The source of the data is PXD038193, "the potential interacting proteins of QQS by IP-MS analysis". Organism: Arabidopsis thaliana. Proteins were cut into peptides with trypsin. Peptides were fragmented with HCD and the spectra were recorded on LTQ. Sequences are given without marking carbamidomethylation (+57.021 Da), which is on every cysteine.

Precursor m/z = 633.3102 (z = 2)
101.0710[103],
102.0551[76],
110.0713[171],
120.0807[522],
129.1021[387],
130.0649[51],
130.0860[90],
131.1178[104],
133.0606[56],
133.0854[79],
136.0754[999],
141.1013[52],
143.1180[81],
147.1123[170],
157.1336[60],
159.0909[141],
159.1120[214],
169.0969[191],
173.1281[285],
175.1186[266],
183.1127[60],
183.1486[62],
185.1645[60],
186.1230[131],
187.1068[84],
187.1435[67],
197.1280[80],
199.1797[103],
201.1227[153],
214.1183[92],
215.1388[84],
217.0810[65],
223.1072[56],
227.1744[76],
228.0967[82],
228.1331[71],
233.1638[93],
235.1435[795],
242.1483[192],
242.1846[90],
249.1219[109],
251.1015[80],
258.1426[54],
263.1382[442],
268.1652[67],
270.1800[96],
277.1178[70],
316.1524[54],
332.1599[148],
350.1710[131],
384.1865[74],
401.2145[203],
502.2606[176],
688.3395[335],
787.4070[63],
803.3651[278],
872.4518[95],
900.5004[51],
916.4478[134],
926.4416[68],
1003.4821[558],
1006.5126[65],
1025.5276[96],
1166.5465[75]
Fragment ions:
y1 175.12
y3 401.21
y4 502.26
y5 688.34
y6 803.37
y7 916.45
y8 1003.48
y9 1166.55
b2 263.14
b3 350.17
y3-NH3 384.19
b3-H2O 332.16
a2 235.14
int. SL-CO 173.13
int. SL-H2O 183.11
int. SL 201.12
int. YS-CO 223.11
int. YS 251.10
int. SLD 316.15
immonium E 102.06
immonium Y 136.08
immonium W 159.09
Peptide: VYSLDWTPER
Confidence in the match: 99%
Theoretical neutral mass: 1264.6088 Da
Precursor mass error: -2.3 ppm
Matched intensity: 55%
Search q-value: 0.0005